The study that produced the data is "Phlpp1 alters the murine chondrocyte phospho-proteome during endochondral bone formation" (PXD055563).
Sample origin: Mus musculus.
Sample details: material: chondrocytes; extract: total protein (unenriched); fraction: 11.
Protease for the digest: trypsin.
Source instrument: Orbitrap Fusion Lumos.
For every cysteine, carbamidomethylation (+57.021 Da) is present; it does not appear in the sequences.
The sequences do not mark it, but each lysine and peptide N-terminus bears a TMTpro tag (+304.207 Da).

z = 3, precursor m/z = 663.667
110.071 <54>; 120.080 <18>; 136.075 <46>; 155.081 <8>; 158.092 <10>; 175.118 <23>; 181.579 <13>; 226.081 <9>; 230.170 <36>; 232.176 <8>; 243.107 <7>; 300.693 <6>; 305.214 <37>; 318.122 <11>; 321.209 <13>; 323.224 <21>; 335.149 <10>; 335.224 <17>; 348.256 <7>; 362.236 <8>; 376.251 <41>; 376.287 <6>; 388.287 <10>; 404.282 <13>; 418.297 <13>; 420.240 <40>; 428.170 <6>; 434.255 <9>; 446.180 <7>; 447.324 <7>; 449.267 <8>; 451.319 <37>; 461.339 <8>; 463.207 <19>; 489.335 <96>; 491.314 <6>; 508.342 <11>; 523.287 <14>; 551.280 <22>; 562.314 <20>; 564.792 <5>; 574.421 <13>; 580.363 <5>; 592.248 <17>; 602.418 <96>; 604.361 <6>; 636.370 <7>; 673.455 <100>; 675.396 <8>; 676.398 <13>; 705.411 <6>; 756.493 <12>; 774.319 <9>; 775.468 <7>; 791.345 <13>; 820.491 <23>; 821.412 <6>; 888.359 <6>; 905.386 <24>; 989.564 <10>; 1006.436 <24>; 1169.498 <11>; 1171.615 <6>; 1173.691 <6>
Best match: ALLAM(ox)YTNQAEQCR - 99%
Modifications: oxidation on M5; Chemical formula: C77[13C]7H138N22[15N]2O27S2; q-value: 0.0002; Taxon: Mus musculus; Measured neutral mass: 1987.979 Da; Order not shown by the fragments: Q9-A10
Fragment matches:
b4: 673.46
b2: 489.34
b3: 602.42
imm(Y): 136.08
b1: 376.25
whole tag: 305.21
y7: 905.39
y8: 1006.44
b5: 820.49
y1: 175.12
y3: 463.21
y4: 592.25
y6: 791.35
a3: 574.42
b5-CH4SO: 756.49
y2-NH3: 318.12
y9: 1169.50
y1-NH3: 158.09
y2: 335.15
y6-NH3: 774.32
a2: 461.34
a1: 348.26
NQ internal: 243.11
y3-NH3: 446.18
y7-NH3: 888.36